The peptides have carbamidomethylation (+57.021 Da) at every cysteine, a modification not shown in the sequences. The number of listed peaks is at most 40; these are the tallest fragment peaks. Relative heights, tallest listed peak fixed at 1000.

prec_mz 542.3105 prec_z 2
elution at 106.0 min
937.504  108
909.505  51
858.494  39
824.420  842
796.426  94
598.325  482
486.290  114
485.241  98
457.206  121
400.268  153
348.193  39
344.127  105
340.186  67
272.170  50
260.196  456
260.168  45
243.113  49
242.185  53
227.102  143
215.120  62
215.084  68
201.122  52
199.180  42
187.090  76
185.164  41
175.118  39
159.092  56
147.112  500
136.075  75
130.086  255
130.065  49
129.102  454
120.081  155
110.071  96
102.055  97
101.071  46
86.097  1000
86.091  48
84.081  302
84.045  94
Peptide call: M[+15.9949]LE[-18.0106]LLPEIK, probability 0.75; else anything else, probability 0.25
Observed mass: 1082.606 Da
Fragment assignments:
147.112  y(1)
260.196  y(2)
486.290  y(4)
485.241  b(4)
598.325  b(5)
824.420  b(7)
937.504  b(8)
129.102  y(1)-H2O
130.086  y(1)-NH3
242.185  y(2)-H2O
243.113  b(2)-H2O
796.426  a(7)
909.505  a(8)
227.102  int. PE
340.186  int. LPE
84.045  immonium E-H2O
84.081  immonium K-NH3
86.097  immonium L/I
102.055  immonium E

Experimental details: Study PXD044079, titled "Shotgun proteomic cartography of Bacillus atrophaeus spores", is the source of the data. This one is from Bacillus atrophaeus ATCC 9372. Sample conditions: strain: ATCC 9372; material: spores; extract: SDS-PAGE single band, trypsin digest. Protease for the digest: trypsin. These spectra were measured on Q Exactive HF.